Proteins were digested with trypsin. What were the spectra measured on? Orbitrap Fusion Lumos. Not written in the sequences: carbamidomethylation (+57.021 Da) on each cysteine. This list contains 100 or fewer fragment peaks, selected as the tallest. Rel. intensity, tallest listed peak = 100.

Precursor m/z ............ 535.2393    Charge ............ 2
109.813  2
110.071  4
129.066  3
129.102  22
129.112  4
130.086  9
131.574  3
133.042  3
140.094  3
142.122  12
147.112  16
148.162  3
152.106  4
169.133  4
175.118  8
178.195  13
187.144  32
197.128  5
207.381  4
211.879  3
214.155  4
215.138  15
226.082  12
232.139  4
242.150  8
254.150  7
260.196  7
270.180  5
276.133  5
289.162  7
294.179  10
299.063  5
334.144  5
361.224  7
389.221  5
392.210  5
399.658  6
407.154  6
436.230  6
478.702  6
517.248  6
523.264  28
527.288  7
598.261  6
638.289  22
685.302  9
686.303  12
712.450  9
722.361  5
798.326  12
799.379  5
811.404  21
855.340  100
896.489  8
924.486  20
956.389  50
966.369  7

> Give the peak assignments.
175.118 is y1 +R, 232.139 is y2 +G, 436.230 is y4 +GF, 523.264 is y5 +S, 638.289 is y6 +D, 798.326 is y7 +C, 399.658 is y7++, 855.340 is y8 +G, 956.389 is y9 +T, 478.702 is y9++, 215.138 is b2 +IT, 197.128 is b2-H2O, 254.150 is b3-H2O, 187.144 is a2, 407.154 is internal DSGF, 129.112 is imm(R), 133.042 is imm(C(cam))

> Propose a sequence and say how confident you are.
ITGCDSGFGR, 99%

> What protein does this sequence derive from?
Retinol dehydrogenase 5 (RDH5, Q92781), residues 33 to 42.